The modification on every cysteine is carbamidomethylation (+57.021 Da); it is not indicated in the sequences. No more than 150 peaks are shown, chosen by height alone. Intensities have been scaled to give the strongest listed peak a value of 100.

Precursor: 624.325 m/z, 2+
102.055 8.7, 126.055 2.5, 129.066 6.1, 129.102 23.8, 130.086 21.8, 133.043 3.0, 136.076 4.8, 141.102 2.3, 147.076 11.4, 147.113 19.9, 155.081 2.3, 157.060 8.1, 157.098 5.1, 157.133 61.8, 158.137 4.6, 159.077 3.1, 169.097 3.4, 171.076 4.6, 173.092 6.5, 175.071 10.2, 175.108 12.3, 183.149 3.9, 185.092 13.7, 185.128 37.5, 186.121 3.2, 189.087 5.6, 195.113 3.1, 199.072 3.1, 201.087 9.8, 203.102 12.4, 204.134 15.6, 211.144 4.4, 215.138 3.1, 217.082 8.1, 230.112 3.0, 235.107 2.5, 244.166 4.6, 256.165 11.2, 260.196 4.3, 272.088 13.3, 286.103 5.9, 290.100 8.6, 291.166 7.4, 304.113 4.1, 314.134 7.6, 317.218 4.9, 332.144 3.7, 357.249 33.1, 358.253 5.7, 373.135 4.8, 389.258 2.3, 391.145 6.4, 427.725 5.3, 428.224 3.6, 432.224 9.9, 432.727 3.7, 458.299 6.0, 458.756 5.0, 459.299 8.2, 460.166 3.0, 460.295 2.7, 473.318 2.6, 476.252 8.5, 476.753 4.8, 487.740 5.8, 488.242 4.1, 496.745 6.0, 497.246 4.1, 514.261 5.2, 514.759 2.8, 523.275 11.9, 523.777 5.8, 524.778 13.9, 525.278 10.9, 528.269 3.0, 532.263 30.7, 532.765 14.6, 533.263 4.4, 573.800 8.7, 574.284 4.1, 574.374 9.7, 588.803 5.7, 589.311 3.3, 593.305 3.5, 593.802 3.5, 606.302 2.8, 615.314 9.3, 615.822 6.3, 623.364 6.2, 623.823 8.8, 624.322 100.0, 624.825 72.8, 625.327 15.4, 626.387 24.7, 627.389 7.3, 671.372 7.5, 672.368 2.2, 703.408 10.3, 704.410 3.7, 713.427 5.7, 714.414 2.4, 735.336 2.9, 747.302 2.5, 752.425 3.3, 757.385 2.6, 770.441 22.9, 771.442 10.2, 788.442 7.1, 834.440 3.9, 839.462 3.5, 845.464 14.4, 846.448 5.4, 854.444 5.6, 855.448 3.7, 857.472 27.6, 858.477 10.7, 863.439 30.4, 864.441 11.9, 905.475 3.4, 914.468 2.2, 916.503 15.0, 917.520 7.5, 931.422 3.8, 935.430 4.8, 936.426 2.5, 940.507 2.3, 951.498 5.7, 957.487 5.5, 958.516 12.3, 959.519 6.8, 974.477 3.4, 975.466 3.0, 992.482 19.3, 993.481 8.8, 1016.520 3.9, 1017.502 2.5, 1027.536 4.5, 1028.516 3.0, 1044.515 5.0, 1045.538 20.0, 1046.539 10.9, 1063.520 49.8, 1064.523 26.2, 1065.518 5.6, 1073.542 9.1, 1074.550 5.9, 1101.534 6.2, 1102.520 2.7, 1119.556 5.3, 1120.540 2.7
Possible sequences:
1. AIAECETRLGK | confident
Mods: only the fixed ones | Formula: C51H90N16O18S | Explained intensity: 50% | Bonds covered: 9 of 10 | Order not shown by the fragments: E6-T7
Peak assignments:
m/z 102.055: E immonium
m/z 129.102: y1-H2O
m/z 130.086: y1-NH3
m/z 133.043: C(cam) immonium
m/z 147.113: y1
m/z 157.133: a2
m/z 158.137: a2 M+1
m/z 185.128: b2
m/z 186.121: y2-H2O
m/z 204.134: y2
m/z 256.165: b3
m/z 317.218: y3
m/z 432.224: y7++
m/z 432.727: y7++ M+1
m/z 473.318: y4
m/z 487.740: y8-H2O++
m/z 488.242: y8-H2O++ M+1
m/z 496.745: y8++
m/z 497.246: y8++ M+1
m/z 532.263: y9++
m/z 532.765: y9++ M+1
m/z 533.263: y9++ M+2
m/z 588.803: y10++
m/z 615.314: p-H2O++
m/z 615.822: p-H2O++ M+1
m/z 624.322: p++
m/z 624.825: p++ M+1
m/z 625.327: p++ M+2
m/z 703.408: y6
m/z 704.410: y6 M+1
m/z 863.439: y7
m/z 864.441: y7 M+1
m/z 931.422: b8
m/z 974.477: y8-H2O
m/z 992.482: y8
m/z 993.481: y8 M+1
m/z 1016.520: a9
m/z 1044.515: b9
m/z 1063.520: y9
m/z 1064.523: y9 M+1
m/z 1065.518: y9 M+2
m/z 1073.542: a10
m/z 1074.550: a10 M+1
m/z 1101.534: b10

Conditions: Sample source (organism): Homo sapiens. The sample: method: Q Exactive, LC-MS/MS. Proteolysis was carried out with trypsin. Tandem mass spectra were obtained by HCD.